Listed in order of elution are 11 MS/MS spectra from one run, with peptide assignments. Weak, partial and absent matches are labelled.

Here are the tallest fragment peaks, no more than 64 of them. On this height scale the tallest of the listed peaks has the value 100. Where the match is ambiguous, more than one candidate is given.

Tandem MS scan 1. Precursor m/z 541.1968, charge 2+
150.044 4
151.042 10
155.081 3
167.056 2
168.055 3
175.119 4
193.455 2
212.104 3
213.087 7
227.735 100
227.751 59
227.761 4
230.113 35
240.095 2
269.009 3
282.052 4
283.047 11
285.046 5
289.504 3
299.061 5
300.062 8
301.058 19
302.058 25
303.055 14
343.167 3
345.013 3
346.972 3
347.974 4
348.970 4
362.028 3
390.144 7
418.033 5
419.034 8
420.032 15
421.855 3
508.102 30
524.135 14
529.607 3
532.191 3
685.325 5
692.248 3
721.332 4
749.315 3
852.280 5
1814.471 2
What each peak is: 230.113 -> y2 | 390.144 -> y3 | 692.248 -> b6 | 852.280 -> b7 | 212.104 -> y2-H2O | 213.087 -> y2-NH3 | 532.191 -> parent-H2O(2+)
Possible sequences:
#1 MNC(+57.02)GTQC(+57.02)PN: low, 50%

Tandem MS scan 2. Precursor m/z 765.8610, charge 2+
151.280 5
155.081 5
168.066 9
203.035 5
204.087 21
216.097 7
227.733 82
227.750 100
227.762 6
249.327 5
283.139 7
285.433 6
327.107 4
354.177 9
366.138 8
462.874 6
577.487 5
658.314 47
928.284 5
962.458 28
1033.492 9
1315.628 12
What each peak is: 962.458 -> y10 | 1033.492 -> y11 | 1315.628 -> y14 | 658.314 -> y14(2+) | 216.097 -> b2 | 283.139 -> internal QPG | 354.177 -> internal PGQA
Possible sequences:
#1 SQPGQAPSAGTSDTAR: low, 60%

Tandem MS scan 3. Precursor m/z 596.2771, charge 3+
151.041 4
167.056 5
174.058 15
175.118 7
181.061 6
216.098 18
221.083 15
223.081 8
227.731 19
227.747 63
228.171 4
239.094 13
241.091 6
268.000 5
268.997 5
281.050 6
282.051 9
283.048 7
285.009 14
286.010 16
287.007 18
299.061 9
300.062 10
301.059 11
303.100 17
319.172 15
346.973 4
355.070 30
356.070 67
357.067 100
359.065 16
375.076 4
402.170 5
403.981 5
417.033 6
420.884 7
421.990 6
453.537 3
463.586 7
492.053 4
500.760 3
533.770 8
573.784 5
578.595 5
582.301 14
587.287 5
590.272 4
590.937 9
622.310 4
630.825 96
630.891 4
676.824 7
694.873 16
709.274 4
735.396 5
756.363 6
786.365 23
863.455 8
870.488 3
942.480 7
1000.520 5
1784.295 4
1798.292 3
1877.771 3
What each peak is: 175.118 -> y1 | 735.396 -> y7 | 863.455 -> y8 | 1000.520 -> y9 | 500.760 -> y9(2+) | 786.365 -> y14(2+) | 216.098 -> b2 | 590.272 -> parent-H2O(3+)
Possible sequences:
#1 SQGYGYMHQTSVSSVR: moderate, 80%

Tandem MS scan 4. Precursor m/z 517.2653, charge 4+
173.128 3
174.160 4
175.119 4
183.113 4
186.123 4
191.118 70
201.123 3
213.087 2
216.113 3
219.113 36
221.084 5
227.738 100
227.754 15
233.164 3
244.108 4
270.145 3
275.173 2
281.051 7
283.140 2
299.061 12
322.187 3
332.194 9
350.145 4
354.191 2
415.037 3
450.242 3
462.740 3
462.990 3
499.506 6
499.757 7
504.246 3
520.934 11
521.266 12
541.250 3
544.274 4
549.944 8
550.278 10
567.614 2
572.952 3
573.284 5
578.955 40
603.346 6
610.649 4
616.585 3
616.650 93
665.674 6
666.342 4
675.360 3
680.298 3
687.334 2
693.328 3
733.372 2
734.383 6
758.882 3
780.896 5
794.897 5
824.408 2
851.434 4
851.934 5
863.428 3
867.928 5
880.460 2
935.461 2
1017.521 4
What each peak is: 275.173 -> y2 | 504.246 -> y5 | 450.242 -> y12(3+) | 780.896 -> y14(2+) | 520.934 -> y14(3+) | 824.408 -> y15(2+) | 549.944 -> y15(3+) | 616.650 -> y17(3+) | 462.740 -> y17(4+) | 665.674 -> y18(3+) | 499.506 -> y18(4+) | 219.113 -> b2 | 332.194 -> b3 | 867.928 -> b16(2+) | 578.955 -> b16(3+) | 244.108 -> y5-NH3(2+) | 666.342 -> y12-NH3(2+) | 191.118 -> a2 | 173.128 -> internal LS-CO | 183.113 -> internal LS-H2O | 186.123 -> internal GK | 201.123 -> internal LS | 213.087 -> internal PD | 350.145 -> internal PDH | 733.372 -> internal PDHLNR | 462.990 -> y17(4+)+i | 499.757 -> y18(4+)+i | 521.266 -> y14(3+)+i | 550.278 -> y15(3+)+i
Possible sequences:
#1 AFLSSPDHLNRPINGN(+0.98)GKQ: moderate, 75%
#2 AFLSSPDHLNRPIN(+0.98)GNGKQ: very low, 15%

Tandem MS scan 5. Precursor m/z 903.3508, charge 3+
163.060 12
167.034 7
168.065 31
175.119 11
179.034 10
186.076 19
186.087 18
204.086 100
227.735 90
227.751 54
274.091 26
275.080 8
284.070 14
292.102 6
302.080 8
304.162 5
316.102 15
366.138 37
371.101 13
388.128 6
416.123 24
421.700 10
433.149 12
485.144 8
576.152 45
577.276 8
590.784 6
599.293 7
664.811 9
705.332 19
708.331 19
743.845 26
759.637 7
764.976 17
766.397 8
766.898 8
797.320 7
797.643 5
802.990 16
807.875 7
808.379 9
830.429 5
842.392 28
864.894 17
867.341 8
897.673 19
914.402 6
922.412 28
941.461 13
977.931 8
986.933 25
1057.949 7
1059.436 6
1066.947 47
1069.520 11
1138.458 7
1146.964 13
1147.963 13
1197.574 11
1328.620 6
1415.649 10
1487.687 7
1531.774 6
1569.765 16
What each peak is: 175.119 -> y1 | 304.162 -> y2 | 577.276 -> y4 | 705.332 -> y5 | 842.392 -> y6 | 421.700 -> y6(2+) | 941.461 -> y7 | 1069.520 -> y8 | 1197.574 -> y9 | 599.293 -> y9(2+) | 1328.620 -> y10 | 664.811 -> y10(2+) | 1415.649 -> y11 | 708.331 -> y11(2+) | 743.845 -> y12(2+) | 807.875 -> y13(2+) | 864.894 -> y14(2+) | 922.412 -> y15(2+) | 986.933 -> y16(2+) | 1066.947 -> y17(2+) | 1146.964 -> y18(2+) | 802.990 -> y19(3+) | 302.080 -> b3 | 416.123 -> b4 | 576.152 -> b5 | 590.784 -> y9-NH3(2+) | 977.931 -> y16-H2O(2+) | 1057.949 -> y17-H2O(2+) | 1138.458 -> y18-NH3(2+) | 284.070 -> b3-H2O | 388.128 -> a4 | 897.673 -> parent-NH3(3+) | 186.087 -> internal AN | 275.080 -> internal NC(+57.02) | 433.149 -> internal SANC(+57.02) | 808.379 -> y13(2+)+i
Possible sequences:
#1 C(+39.99)SANC(+57.02)C(+57.02)EDNQASMQQVHQC(+57.02)IER: moderate, 70%

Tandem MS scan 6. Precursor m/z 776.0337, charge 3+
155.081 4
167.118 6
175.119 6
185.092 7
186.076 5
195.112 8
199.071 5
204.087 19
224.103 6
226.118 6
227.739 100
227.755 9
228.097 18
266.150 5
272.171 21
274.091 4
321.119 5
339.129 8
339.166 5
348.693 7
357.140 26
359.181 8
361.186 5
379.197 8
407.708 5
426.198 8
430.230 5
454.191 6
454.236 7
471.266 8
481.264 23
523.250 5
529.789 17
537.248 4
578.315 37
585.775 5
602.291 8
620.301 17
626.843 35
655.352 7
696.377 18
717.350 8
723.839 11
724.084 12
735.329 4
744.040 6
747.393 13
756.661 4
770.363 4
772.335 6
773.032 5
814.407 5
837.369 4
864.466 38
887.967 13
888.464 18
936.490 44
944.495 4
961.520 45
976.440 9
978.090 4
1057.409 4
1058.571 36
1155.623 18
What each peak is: 175.119 -> y1 | 272.171 -> y2 | 770.363 -> parent-NH3(3+)
Possible sequences:
#1 MYSLMTEC(+57.02)WNEIPSRRPR: very low, 10%
#2 GGTVETEDHMGGIPARN(+0.98)NKGER: very low, 10%
#3 GGTVETEDHMGGIPARNN(+0.98)KGER: very low, 10%

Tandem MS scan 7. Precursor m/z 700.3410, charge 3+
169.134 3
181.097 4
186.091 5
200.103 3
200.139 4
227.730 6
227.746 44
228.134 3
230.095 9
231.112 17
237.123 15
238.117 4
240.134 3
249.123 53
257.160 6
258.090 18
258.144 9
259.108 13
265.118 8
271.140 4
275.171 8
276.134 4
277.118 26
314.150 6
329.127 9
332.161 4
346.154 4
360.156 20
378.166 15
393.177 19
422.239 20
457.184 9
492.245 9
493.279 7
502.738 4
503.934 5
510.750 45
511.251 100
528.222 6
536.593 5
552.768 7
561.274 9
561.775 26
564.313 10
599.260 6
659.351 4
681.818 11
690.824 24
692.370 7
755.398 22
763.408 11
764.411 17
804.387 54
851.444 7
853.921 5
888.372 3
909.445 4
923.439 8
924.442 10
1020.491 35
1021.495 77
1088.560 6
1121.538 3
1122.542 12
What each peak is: 851.444 -> y8 | 804.387 -> y15(2+) | 853.921 -> y16(2+) | 265.118 -> b2 | 393.177 -> b3 | 492.245 -> b4 | 1088.560 -> y11-H3PO4 | 755.398 -> y15-H3PO4(2+) | 909.445 -> y17-NH3(2+) | 237.123 -> a2
Possible sequences:
#1 TYQVPPVQPAS(+79.97)PGSHNALR: low, 55%

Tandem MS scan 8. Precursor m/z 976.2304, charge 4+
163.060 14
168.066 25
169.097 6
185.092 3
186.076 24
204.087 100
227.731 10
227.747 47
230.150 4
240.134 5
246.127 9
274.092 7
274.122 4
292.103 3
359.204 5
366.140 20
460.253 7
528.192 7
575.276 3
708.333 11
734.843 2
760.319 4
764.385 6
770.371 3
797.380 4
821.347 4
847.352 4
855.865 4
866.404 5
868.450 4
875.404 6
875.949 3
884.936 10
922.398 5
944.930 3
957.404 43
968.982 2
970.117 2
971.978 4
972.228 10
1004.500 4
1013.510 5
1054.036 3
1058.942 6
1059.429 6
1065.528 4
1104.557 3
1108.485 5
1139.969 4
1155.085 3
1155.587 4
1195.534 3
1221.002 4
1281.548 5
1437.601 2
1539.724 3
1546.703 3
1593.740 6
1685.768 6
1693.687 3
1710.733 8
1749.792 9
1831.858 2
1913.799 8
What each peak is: 708.333 -> y6 | 866.404 -> y8 | 1195.534 -> y11 | 1593.740 -> y15 | 797.380 -> y15(2+) | 230.150 -> b2 | 884.936 -> b18(2+) | 968.982 -> b20(2+) | 1004.500 -> b21(2+) | 1054.036 -> b22(2+) | 1104.557 -> b23(2+) | 1155.085 -> b24(2+) | 1065.528 -> b33(3+) | 971.978 -> parent-NH3(4+) | 972.228 -> parent-NH3(4+)+i | 1155.587 -> b24(2+)+i
Possible sequences:
#1 TKPMASVTNAHTASTQAAPAAVTTPTLSSNQGTPTS(+79.97)PVK: moderate, 75%
#2 TKPMASVTNAHTASTQAAPAAVTTPTLSSNQGTPT(+79.97)SPVK: very low, 5%

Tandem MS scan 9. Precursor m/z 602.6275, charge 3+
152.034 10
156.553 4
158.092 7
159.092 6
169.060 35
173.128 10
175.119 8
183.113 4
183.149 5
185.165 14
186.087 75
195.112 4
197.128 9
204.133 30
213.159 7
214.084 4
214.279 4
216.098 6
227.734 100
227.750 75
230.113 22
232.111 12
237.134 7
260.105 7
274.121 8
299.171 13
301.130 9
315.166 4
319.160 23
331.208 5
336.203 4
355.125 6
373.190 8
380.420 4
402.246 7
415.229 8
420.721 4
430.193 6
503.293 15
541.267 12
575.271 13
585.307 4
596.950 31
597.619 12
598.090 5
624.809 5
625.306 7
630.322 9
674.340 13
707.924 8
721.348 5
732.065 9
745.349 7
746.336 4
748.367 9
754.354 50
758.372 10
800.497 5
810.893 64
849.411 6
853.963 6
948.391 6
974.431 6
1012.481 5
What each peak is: 204.133 -> y2 | 319.160 -> y3 | 748.367 -> y7 | 849.411 -> y8 | 1012.481 -> y9 | 575.271 -> y10(2+) | 624.809 -> y11(2+) | 674.340 -> y12(2+) | 754.354 -> y13(2+) | 810.893 -> y14(2+) | 186.087 -> b2 | 299.171 -> b3 | 430.193 -> y4-NH3 | 745.349 -> y13-H2O(2+) | 169.060 -> b2-NH3 | 158.092 -> a2 | 596.950 -> parent-NH3(3+) | 232.111 -> internal C(+57.02)V-CO | 237.134 -> internal VH | 260.105 -> internal C(+57.02)V | 274.121 -> internal IC(+57.02) | 301.130 -> internal HY | 336.203 -> internal VVH | 373.190 -> internal IC(+57.02)V | 625.306 -> y11(2+)+i
Possible sequences:
#1 GQIC(+57.02)VVHYTGMLQN(+0.98)GK: very high, 99%
Error: +0.4 ppm
Share of listed intensity explained: 50%
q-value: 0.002
Order taken from the database: G1-Q2, G10-Q13, G15-K16

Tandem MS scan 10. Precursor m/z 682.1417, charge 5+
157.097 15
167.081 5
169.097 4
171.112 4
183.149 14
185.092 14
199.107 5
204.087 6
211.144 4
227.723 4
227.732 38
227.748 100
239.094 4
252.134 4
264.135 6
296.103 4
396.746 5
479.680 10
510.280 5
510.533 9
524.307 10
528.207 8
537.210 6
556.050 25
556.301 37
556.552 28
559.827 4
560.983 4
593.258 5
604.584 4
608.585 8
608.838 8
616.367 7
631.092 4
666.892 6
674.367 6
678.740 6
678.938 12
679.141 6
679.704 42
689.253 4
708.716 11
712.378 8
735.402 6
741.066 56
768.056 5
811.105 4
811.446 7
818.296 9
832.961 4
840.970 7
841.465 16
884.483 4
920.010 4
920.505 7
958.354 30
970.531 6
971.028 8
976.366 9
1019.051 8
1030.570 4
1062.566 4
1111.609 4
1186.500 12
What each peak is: 396.746 -> y7(2+) | 524.307 -> y10(2+) | 559.827 -> y11(2+) | 616.367 -> y12(2+) | 666.892 -> y13(2+) | 840.970 -> y16(2+) | 560.983 -> y16(3+) | 884.483 -> y17(2+) | 920.010 -> y18(2+) | 970.531 -> y19(2+) | 1019.051 -> y20(2+) | 679.704 -> y20(3+) | 1062.566 -> y21(2+) | 708.716 -> y21(3+) | 741.066 -> y22(3+) | 811.105 -> y24(3+) | 199.107 -> b2 | 689.253 -> b6 | 818.296 -> b7 | 976.366 -> b9 | 1186.500 -> b11 | 1030.570 -> y10-NH3 | 958.354 -> b9-H2O | 171.112 -> a2 | 678.740 -> parent-NH3(5+) | 678.938 -> parent-NH3(5+)+i | 679.141 -> parent-NH3(5+)+2i | 811.446 -> y24(3+)+i | 920.505 -> y18(2+)+i | 971.028 -> y19(2+)+i
Possible sequences:
#1 TPS(+79.97)PPEEASPLPSPTASPNHTLAPASPAPVRPR: high, 90%
Error: +0.1 ppm
Share of listed intensity explained: 42%
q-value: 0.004
Order taken from the database: T1-P2, S3-E6, A8-S9, P10-L11, P18-H20, P24-S26, P27-R33

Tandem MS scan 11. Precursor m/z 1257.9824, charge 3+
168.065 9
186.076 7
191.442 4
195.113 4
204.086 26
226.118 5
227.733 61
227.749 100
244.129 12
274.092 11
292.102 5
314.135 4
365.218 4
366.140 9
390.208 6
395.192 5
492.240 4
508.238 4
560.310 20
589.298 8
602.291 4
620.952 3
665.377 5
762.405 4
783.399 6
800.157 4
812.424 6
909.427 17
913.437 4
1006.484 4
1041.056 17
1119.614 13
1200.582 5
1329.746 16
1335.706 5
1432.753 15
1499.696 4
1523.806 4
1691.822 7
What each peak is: 390.208 -> y4 | 602.291 -> y6 | 812.424 -> y8 | 1119.614 -> y11 | 560.310 -> y11(2+) | 1329.746 -> y13 | 665.377 -> y13(2+) | 1041.056 -> y20(2+) | 909.427 -> b9 | 1006.484 -> b10 | 1200.582 -> b12 | 1691.822 -> b17 | 226.118 -> internal AGP | 314.135 -> internal PTD | 395.192 -> internal PPAE | 492.240 -> internal PPPAE | 508.238 -> internal PPPTD | 589.298 -> internal PPPPAE
Possible sequences:
#1 SEQAGPPELPPPPPPAEPPPTDLMPLPPLPLPDGSAR: high, 90%
Error: +0.6 ppm
Share of listed intensity explained: 33%
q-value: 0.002
Order taken from the database: S1-L9, P13-E17, P18-M24, P25-L26, P27-L29, P30-L31, P32-D33, G34-R37

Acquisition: Proteins were digested with trypsin. Peptides were fragmented with HCD.